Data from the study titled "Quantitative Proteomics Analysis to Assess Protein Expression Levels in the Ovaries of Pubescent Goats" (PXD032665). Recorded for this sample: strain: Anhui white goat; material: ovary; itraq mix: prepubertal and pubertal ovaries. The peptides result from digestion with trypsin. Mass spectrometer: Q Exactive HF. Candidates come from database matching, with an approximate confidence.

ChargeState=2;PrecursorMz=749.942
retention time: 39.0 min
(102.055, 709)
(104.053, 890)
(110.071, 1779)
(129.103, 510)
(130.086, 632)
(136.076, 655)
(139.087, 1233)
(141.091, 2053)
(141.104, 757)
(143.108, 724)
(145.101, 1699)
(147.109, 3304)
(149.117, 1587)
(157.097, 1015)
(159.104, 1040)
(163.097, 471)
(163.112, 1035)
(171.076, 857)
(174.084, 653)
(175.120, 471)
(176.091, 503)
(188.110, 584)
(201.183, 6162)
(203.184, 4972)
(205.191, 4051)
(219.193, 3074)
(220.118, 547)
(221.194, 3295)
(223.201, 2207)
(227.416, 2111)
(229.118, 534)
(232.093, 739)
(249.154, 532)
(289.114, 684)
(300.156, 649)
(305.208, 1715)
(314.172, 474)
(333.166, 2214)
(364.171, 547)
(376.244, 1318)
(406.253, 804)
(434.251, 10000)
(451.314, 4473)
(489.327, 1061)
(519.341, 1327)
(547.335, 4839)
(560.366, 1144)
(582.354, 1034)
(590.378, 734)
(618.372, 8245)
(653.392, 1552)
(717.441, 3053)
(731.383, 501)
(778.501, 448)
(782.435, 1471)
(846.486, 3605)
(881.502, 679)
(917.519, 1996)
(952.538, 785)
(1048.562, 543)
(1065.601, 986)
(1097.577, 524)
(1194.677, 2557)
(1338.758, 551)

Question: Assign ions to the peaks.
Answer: y1 (451.314); y2 (582.354); y3 (653.392); y4 (782.435); y5 (881.502); y6 (952.538); b1 (434.251); b2 (547.335); b3 (618.372); b4 (717.441); b5 (846.486); b6 (917.519); b7 (1048.562); a1 (406.253); a2 (519.341); a3 (590.378); int(VE) (229.118); int(AVE) (300.156); Imm-E (102.055); Imm-M (104.053); whole tag (305.208)

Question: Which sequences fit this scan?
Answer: [iTRAQ8plex]-ELAVEAMK[iTRAQ8plex] [confident]

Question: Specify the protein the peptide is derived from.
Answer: Filamin-binding LIM protein 1 (A0A8C2S2C6), residues 244 to 251; number of other genes with the same peptide: 3.

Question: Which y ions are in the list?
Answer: y1, y2, y3, y4, y5 and y6.